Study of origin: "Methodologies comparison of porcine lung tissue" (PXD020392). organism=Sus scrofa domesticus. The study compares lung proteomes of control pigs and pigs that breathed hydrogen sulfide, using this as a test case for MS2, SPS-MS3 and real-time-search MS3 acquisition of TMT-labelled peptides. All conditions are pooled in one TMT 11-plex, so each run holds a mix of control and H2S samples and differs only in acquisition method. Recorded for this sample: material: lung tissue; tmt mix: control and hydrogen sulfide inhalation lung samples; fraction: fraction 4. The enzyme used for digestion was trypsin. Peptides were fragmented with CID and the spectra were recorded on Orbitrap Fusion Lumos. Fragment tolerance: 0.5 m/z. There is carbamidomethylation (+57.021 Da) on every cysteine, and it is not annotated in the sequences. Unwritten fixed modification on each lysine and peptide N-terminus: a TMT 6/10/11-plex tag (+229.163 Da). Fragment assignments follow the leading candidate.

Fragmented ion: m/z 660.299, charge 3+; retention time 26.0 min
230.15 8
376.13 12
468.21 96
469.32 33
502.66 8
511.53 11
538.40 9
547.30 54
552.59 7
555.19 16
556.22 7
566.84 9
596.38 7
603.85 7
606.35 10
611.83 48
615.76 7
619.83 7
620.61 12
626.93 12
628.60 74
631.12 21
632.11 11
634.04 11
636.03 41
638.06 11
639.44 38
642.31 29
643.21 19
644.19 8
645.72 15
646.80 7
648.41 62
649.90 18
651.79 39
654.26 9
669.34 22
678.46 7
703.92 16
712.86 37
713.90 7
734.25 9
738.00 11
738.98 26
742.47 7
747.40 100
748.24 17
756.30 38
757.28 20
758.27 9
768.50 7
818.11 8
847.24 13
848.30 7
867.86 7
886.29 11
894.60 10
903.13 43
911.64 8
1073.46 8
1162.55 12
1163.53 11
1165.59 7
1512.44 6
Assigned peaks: y4 at 468.21, y5 +S at 555.19, y6 +S at 642.31, y7 +D at 757.28, y8 +E at 886.29, y13^2+ at 738.98, y15^2+ +AS at 818.11, b4 at 631.12, b8^2+ at 547.30, b9^2+ +E at 611.83, b10^2+ +D at 669.34, b11^2+ +S at 712.86, b12^2+ +S at 756.30, b15^2+ +PPV at 903.13, b11-18^2+ at 703.92, b12-18^2+ at 747.40, parent-18^3+ at 654.26, y4 iso1 at 469.32, y5 iso1 at 556.22, b4 iso1 at 632.11, y7 iso1 at 758.27
Peptide call: DASQM[Oxidation]EDAEDSSPPVR
How sure: high, 90%
Elemental formula: C76[13C]4H128N21[15N]O34S
Cleavages seen: 9 of 15
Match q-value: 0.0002
Residues whose order the peaks leave open: A2-S3, M5-A8, P13-V15